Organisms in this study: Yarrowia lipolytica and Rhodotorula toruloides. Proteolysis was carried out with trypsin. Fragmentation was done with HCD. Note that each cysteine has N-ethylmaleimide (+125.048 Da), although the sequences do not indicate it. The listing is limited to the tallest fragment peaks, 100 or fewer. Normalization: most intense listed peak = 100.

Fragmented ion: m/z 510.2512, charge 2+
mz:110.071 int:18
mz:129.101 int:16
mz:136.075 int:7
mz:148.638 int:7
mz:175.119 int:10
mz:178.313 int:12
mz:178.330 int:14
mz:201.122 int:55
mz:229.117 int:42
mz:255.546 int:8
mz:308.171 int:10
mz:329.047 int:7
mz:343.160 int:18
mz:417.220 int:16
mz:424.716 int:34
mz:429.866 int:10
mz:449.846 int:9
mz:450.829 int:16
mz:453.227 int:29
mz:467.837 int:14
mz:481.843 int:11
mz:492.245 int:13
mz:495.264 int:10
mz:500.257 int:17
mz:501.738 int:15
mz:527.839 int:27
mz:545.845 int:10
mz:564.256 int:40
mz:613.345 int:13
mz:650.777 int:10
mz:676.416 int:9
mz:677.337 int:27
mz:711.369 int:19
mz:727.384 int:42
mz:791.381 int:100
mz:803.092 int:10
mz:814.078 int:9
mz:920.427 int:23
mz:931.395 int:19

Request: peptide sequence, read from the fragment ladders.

The 2+ precursor ion, m/z 510.2512, has neutral mass 1018.488 Da.

The y series goes from the C-terminus, and its starting value is water plus a proton (19.018):
y1 175.119: +156.101 = R
y3 417.220: +242.101 = perhaps N + Q (order unknown)
y4 564.256: +147.036 = M(+15.99)
y5 677.337: +113.081 = L/I
y6 791.381: +114.044 = N
y7 920.427: +129.046 = E
Final y -> MH+: 99.07 = V

From a start of one proton (1.007), the b ions read from the N-terminal end:
b2 229.117: +228.110 = perhaps D + L/I, or E + V, or M + P (order unknown)
b3 343.160: +114.043 = N

So far the sequence reads VENLM[Oxidation][242.101]R, with masses in place of the unread parts. Read L as L or I.

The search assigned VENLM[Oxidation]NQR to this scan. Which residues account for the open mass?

Gap 242.101 -> NQ (242.102)
Peptide mass: 1018.487 Da (calculated).

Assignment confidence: firm
Annotated peaks:
175.119,y_1
417.220,y_3
564.256,y_4
677.337,y_5
791.381,y_6
920.427,y_7
229.117,b_2
343.160,b_3
500.257,y_4-CH4SO
613.345,y_5-CH4SO
727.384,y_6-CH4SO
201.122,a_2
501.738,prec-NH3^2